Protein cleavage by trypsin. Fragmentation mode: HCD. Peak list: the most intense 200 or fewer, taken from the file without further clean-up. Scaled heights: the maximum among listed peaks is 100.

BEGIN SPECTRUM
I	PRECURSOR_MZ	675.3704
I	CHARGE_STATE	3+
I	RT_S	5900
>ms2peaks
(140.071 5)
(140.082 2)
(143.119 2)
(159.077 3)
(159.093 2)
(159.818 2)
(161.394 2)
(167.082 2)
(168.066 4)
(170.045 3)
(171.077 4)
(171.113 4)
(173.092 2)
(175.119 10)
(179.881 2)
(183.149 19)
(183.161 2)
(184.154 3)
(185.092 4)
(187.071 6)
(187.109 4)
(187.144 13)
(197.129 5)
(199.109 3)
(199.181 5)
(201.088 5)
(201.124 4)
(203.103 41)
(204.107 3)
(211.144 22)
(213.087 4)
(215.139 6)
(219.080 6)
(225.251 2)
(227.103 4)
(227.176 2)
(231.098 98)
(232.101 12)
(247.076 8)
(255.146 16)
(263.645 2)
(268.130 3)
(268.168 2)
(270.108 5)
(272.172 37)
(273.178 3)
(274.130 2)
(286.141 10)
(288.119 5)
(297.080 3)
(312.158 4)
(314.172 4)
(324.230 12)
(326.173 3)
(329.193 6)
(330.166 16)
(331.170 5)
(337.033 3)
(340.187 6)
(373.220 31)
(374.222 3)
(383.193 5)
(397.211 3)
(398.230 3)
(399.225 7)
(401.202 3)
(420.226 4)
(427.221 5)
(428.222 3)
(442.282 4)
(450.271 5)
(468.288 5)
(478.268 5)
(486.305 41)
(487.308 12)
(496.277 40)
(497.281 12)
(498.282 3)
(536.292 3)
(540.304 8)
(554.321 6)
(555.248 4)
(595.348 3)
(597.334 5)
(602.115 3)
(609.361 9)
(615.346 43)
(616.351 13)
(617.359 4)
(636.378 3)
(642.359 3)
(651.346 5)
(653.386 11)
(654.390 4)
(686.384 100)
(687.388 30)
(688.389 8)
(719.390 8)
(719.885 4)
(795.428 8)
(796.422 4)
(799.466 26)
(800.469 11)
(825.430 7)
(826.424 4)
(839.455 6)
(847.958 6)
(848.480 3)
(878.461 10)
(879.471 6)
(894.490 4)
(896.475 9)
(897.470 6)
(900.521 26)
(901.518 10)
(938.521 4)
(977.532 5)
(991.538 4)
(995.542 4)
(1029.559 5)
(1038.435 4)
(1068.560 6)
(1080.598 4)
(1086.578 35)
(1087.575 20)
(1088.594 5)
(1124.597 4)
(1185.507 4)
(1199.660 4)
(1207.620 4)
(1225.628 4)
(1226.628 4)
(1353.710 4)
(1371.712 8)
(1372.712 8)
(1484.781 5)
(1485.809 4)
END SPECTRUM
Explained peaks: 143.12 is int LG-CO; 159.08 is int GE-CO; 171.11 is int LG; 173.09 is int AE-CO; 175.12 is y1; 183.15 is int PL-CO; 184.15 is int PL-CO iso1; 187.07 is int GE; 187.14 is int TL-CO; 197.13 is int VP; 199.11 is int TP; 199.18 is int LL-CO; 201.09 is int AE; 203.10 is a2; 204.11 is a2 iso1; 211.14 is int PL; 213.09 is b2-H2O; 215.14 is int TL; 227.18 is int LL; 231.10 is b2; 232.10 is b2 iso1; 255.15 is y2-NH3; 270.11 is int GET-H2O; 272.17 is y2; 273.18 is y2 iso1; 286.14 is int LGD; 288.12 is int GET; 312.16 is b3-H2O; 314.17 is int LAE; 324.23 is int PLL; 326.17 is int EVP; 330.17 is b3; 331.17 is b3 iso1; 373.22 is y3; 374.22 is y3 iso1; 399.23 is a4; 401.20 is int IGET; 427.22 is b4; 428.22 is b4 iso1; 468.29 is y4-H2O; 486.31 is y4; 487.31 is y4 iso1; 496.28 is int PLLGD; 497.28 is int PLLGD iso1; 498.28 is int PLLGD iso2; 540.30 is b5; 597.33 is y5-H2O; 609.36 is int PLLGDI; 615.35 is y5; 616.35 is y5 iso1; 617.36 is y5 iso2; 653.39 is b6; 654.39 is b6 iso1; 686.38 is y6; 687.39 is y6 iso1; 688.39 is y6 iso2; 799.47 is y7; 800.47 is y7 iso1; 825.43 is b8; 839.46 is y16-NH3++; 900.52 is y8; 901.52 is y8 iso1; 938.52 is b9; 977.53 is b10-H2O; 995.54 is b10; 1029.56 is y9; 1068.56 is y10-H2O; 1086.58 is y10; 1087.58 is y10 iso1; 1199.66 is y11; 1207.62 is b12-H2O; 1225.63 is b12; 1226.63 is b12 iso1; 1353.71 is y13-H2O; 1371.71 is y13; 1372.71 is y13 iso1; 1484.78 is y14
Candidates, best first:
1. TEVPLLGDIGETLAELTPR (high)
Modified residues: none
Precursor mass error: +2.8 ppm
Explained intensity: 80%
Backbone bonds with an ion: 16 of 18
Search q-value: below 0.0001
Residues whose order the peaks leave open: T1-E2, G7-D8